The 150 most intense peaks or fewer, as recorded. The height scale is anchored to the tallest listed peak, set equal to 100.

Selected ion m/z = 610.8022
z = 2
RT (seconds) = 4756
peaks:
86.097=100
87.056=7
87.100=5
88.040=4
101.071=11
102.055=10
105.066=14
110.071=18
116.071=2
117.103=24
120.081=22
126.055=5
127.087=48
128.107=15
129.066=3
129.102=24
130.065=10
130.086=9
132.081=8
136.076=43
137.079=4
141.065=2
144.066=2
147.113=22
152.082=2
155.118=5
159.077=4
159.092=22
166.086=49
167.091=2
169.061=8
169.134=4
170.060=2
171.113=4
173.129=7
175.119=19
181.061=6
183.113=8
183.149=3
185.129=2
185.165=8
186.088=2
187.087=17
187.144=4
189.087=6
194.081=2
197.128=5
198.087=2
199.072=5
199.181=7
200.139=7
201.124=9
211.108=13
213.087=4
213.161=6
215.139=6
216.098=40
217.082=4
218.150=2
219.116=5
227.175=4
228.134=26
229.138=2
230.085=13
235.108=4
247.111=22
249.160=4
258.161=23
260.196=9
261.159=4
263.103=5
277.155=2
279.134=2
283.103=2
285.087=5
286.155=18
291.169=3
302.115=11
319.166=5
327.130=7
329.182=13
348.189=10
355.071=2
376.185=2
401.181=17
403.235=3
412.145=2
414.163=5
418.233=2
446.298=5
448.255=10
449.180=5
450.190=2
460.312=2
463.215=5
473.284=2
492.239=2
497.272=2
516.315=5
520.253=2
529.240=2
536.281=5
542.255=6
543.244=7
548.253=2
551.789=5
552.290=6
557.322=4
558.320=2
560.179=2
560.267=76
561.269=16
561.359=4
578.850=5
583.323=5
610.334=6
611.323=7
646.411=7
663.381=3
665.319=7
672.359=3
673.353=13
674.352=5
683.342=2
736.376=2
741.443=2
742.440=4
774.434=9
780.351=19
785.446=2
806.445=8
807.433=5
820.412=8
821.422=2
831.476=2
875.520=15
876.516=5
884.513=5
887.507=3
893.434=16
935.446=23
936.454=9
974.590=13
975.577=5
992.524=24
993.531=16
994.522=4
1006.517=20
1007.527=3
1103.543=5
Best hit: VWDFIPDNSK
P(correct): 99%
Molecular formula: C57H81N13O17
Mass error: +2.1 ppm
Bond coverage: 7 of 9
Peaks accounted for:
  86.097 L/I immonium
  87.056 N immonium
  87.100 L/I immonium iso1
  88.040 D immonium
  120.081 F immonium
  129.102 y1-H2O
  130.086 y1-NH3
  147.113 y1
  159.092 W immonium
  258.161 a2
  286.155 b2
  327.130 PDN internal
  348.189 y3
  376.185 DFI internal
  401.181 b3
  414.163 PDNS internal
  449.180 WDF internal
  463.215 y4
  520.253 a4
  542.255 y5-H2O
  543.244 y5-NH3
  548.253 b4
  560.267 y5
  561.269 y5 iso1
  673.353 y6
  674.352 y6 iso1
  820.412 y7
  821.422 y7 iso1
  935.446 y8
  936.454 y8 iso1

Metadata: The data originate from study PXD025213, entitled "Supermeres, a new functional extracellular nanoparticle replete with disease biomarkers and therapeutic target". Organism of origin: Homo sapiens. Proteins were cut into peptides with trypsin. Instrument: Q Exactive Plus (fragmentation by HCD).